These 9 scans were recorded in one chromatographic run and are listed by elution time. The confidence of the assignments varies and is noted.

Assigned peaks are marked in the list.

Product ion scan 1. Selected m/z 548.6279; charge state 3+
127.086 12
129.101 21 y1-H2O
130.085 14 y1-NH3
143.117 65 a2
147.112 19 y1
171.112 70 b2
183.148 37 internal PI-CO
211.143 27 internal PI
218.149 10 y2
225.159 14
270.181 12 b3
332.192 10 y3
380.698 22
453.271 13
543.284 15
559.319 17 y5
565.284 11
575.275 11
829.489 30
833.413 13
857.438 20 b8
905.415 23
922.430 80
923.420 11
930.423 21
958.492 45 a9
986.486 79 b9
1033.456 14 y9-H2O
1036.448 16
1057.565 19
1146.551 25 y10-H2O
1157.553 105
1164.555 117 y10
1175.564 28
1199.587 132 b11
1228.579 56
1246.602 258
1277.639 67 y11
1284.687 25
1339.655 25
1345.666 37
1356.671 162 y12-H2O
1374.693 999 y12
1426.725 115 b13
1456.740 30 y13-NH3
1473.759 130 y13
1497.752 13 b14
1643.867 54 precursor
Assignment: GLVPIIEPEVNINAK with a calcium ion in place of two protons (+37.947 Da) (unlocalised), probability 90%
Taxon: Staphylococcus aureus
Neutral mass: 1642.862 Da

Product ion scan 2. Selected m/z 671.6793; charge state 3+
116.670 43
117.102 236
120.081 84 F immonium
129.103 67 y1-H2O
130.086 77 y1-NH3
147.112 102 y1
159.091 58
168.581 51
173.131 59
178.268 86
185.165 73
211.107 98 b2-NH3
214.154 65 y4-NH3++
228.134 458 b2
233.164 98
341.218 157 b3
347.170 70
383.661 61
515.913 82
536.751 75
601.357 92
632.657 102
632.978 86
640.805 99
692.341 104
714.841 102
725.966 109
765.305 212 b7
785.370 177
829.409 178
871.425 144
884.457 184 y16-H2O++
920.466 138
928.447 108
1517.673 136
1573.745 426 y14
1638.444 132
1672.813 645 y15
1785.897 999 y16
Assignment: VQLVGDDLFVTNTEILAK, carrying a calcium ion in place of two protons (+37.947 Da) at an undetermined site, probability 40%
Neutral mass: 2012.016 Da

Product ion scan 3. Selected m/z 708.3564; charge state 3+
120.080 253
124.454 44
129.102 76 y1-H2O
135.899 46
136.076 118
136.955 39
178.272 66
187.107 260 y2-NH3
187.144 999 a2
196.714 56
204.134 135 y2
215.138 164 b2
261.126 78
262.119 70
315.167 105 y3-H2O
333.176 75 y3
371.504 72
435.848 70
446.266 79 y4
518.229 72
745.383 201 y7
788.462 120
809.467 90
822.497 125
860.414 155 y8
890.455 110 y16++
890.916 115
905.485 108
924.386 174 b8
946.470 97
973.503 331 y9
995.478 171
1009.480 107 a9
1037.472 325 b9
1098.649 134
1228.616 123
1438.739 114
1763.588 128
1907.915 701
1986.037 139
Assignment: TIEDNLSELILDGNQIEGK plus a sodium ion in place of a proton (+21.982 Da), site not determined, probability 90%
Taxon: Staphylococcus aureus
Neutral mass: 2122.047 Da

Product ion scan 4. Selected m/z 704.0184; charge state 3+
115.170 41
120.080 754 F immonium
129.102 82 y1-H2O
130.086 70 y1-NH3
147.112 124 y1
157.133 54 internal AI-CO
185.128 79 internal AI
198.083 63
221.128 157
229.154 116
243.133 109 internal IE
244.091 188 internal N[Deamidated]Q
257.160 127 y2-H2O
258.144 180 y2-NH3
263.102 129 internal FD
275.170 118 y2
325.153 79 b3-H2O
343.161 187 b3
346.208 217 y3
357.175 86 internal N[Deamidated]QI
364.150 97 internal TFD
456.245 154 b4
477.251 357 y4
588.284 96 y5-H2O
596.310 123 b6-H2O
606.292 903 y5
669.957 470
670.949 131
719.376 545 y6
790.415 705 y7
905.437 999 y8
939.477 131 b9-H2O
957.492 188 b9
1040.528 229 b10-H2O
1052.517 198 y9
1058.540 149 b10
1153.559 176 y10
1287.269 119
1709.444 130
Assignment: VN[Deamidated]QIGTLTETFDAIEMAQK, probability 95%
Theoretical neutral mass: 2109.0300 Da
Backbone bonds with an ion: 12 of 18
Taxon: Staphylococcus aureus
Neutral mass: 2109.033 Da
Residues the ladder does not order: V1-Q3, G5-E9

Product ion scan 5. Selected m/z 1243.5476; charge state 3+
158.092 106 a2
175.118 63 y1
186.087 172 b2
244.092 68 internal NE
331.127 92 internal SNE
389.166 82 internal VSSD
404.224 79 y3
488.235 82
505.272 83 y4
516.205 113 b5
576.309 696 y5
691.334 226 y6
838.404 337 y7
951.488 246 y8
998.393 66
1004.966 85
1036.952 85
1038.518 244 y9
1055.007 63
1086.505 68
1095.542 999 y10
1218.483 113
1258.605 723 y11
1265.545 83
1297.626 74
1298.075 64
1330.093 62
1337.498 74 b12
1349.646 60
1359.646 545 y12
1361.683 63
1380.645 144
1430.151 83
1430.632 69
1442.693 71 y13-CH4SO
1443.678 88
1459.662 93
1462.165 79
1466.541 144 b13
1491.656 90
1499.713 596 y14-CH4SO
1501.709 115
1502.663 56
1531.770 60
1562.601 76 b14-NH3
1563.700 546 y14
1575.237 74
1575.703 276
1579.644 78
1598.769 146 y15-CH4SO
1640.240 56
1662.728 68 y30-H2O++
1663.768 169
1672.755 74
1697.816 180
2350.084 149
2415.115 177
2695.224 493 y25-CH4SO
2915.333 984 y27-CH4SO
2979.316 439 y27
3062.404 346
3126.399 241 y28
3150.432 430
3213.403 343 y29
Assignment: NASNESFGYTEDEIVSSDVVGM[Oxidation]TYGSLFDATQTR with a sodium ion in place of a proton (+21.982 Da); the site is not settled, probability 90%
Neutral mass: 3727.621 Da

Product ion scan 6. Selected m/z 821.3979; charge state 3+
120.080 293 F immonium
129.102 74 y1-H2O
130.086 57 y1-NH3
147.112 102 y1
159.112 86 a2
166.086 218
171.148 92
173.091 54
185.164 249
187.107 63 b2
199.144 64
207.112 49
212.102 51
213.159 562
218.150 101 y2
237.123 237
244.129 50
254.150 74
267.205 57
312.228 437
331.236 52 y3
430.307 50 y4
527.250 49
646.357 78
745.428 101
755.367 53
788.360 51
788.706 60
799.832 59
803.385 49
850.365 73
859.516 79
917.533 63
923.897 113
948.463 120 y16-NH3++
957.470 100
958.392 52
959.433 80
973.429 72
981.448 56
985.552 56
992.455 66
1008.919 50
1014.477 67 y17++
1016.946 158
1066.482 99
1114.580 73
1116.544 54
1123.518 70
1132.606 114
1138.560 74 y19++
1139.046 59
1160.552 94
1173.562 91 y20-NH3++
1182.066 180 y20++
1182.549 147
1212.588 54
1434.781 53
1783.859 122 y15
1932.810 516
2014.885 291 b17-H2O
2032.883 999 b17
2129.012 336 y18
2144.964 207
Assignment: VSFTDEQLIENFNTLQDVLAK + a calcium ion in place of two protons (+37.947 Da) (site open), probability 40%
Neutral mass: 2461.172 Da

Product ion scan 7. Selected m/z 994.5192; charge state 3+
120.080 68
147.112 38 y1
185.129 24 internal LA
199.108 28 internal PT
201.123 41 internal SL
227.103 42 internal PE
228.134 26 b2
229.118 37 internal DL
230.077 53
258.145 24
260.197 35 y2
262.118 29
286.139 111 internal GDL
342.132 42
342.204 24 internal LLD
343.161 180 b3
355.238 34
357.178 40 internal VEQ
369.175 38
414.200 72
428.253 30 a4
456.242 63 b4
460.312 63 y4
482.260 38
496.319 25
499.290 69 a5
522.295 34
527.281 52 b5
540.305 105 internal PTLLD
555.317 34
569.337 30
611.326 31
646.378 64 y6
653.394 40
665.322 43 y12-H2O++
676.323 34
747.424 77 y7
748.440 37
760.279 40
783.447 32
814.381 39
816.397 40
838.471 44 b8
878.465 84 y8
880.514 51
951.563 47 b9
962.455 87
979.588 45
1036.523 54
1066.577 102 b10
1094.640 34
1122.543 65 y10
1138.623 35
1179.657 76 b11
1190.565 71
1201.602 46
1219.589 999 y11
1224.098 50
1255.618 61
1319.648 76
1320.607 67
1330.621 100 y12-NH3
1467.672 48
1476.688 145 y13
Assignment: [Carbamidomethyl]-LGDLAPTLLDLLNVEQPEDMTGESLIK, probability 70%
Neutral mass: 2980.536 Da

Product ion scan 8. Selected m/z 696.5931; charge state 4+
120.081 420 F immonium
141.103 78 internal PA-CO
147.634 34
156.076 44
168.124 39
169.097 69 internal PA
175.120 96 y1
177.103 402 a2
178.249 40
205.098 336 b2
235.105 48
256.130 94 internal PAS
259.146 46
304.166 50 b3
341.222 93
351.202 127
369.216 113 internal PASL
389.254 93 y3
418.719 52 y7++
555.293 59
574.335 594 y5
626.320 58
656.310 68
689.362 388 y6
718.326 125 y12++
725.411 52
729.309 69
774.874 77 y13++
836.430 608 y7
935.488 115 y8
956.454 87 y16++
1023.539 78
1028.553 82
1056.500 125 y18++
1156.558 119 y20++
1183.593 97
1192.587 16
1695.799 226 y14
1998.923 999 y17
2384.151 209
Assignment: GFVPASLISTDFIEDFSVFDGQTIR and a sodium ion in place of a proton (+21.982 Da), position not fixed by the fragments, probability 90%
Taxon: Staphylococcus aureus
Neutral mass: 2782.343 Da

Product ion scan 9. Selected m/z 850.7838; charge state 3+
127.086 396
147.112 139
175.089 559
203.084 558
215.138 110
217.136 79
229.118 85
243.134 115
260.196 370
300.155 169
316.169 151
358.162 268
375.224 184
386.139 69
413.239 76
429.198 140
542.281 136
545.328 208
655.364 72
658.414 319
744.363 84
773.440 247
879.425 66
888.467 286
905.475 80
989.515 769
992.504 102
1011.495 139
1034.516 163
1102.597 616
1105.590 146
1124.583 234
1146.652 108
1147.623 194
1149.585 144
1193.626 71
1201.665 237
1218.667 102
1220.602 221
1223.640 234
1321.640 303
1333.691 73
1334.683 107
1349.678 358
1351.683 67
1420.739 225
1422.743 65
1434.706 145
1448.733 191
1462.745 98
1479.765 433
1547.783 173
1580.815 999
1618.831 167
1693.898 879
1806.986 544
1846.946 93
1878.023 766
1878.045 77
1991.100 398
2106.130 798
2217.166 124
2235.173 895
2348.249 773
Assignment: no reliable match
Neutral mass: 2549.330 Da

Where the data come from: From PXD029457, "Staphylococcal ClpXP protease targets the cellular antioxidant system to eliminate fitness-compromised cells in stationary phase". Sample from Staphylococcus aureus. Cleaved with trypsin. Spectra were acquired on Orbitrap Fusion Lumos.